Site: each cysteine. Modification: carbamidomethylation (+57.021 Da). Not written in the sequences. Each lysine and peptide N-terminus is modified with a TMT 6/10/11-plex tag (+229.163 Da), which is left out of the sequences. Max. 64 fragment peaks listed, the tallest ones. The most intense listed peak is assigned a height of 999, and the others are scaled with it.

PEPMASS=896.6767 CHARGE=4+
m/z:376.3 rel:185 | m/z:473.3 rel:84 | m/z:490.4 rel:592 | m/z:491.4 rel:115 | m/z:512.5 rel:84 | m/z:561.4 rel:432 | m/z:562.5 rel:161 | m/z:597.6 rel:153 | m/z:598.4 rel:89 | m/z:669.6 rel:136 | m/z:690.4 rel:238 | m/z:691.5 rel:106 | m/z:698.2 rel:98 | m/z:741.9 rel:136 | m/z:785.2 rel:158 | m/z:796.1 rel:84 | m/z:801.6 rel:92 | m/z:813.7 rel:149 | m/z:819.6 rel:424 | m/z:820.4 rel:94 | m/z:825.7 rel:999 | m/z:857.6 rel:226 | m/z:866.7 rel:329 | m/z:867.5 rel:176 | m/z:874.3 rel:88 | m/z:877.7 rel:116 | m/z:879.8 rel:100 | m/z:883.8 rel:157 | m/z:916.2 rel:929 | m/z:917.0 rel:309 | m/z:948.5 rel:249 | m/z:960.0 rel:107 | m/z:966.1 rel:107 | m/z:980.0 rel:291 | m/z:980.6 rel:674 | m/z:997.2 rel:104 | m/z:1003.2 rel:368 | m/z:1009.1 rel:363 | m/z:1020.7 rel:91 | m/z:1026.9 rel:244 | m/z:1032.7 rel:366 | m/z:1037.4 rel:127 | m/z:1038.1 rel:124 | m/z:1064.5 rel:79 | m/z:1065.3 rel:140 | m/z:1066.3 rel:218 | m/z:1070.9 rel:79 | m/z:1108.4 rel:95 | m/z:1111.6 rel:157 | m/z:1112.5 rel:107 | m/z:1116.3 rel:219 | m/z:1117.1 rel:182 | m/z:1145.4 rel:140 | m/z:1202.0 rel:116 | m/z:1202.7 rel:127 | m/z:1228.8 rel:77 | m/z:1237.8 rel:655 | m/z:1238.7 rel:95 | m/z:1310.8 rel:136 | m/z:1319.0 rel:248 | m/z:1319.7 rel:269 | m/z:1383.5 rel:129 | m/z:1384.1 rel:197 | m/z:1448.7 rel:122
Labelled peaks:
376.3,y1 +K
490.4,y2 +N
561.4,y3 +A
690.4,y4 +E
819.6,y5 +E
948.5,y6 +E
1111.6,y7 +Y
877.7,y14++
1064.5,y28+++
512.5,b6++
597.6,b8++ +GL
669.6,b10++ +GS
785.2,b13++ +GSS
866.7,b14++ +Y
916.2,b15++ +V
980.0,b16++ +Q
1037.4,b17++ +N
1116.3,b19++ +GT
1383.5,b24++
473.3,y2-NH3
1319.7,b10-H2O
857.6,b14-H2O++
491.4,y2 13C
562.5,y3 13C
691.5,y4 13C
820.4,y5 13C
1112.5,y7 13C
What it could be:
1. YCGHLYGLGSGSSYVQNGTGNAYEEEANK | 0.99
Formula: C149[13C]8H233N39[15N]2O53S
Calculated monoisotopic mass: 3582.6727 Da
Bonds covered: 17 of 28
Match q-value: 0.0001
Species: Homo sapiens
Measured neutral mass: 3582.678 Da

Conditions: The sample was prepared from Homo sapiens. Recorded for this sample: run type: fraction series; strain: Jurkat; material: cells; health: T-cell acute lymphoblastic leukemia cell line; time: 4 hours; tmt channels: vehicle (DMSO) x3, ALV1 1 µM, ALV2 1 µM; fraction: 8. The peptides result from digestion with trypsin. Fragmentation was carried out by CID, with Orbitrap Fusion Lumos as the instrument. Fragment tolerance: 0.5 m/z.